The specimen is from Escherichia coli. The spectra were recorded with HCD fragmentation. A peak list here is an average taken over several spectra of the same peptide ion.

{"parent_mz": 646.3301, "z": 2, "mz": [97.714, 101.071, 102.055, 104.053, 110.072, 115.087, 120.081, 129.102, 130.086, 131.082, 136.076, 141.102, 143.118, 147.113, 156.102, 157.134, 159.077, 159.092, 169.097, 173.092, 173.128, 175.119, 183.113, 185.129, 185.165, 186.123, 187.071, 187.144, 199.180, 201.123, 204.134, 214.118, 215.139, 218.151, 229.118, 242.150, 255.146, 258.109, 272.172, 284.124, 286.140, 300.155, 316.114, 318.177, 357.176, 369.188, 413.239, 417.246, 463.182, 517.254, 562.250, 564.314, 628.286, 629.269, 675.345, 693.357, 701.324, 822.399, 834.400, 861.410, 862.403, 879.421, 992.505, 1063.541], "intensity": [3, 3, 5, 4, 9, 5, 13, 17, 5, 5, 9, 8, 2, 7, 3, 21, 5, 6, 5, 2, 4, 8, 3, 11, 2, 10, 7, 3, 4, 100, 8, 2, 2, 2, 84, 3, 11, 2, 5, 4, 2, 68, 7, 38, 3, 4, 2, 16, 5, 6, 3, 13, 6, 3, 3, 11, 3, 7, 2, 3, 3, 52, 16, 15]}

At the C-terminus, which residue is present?
Arginine, written R.

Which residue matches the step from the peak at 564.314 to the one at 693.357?
The match is glutamate (E): gap 129.043, residue mass 129.043.

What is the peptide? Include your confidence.
#1 ELGLADEFEIR (0.98)

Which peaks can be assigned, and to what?
mz,ion
102.06,a1
120.08,imm(F)
175.12,y1
215.14,a2
242.15,internal-GLA
300.16,b3
316.11,internal-ADE
357.18,internal-GLAD
413.24,b4
417.25,y3
463.18,internal-ADEF
564.31,y4
675.35,y5-H2O
693.36,y5
861.41,y7-H2O
862.40,y7-NH3
879.42,y7
992.51,y8

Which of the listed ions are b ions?
b3 and b4.

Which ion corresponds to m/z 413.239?
The ion b4 gives the peak at m/z 413.239; it corresponds to the first 4 residues (ELGL), charge 1+.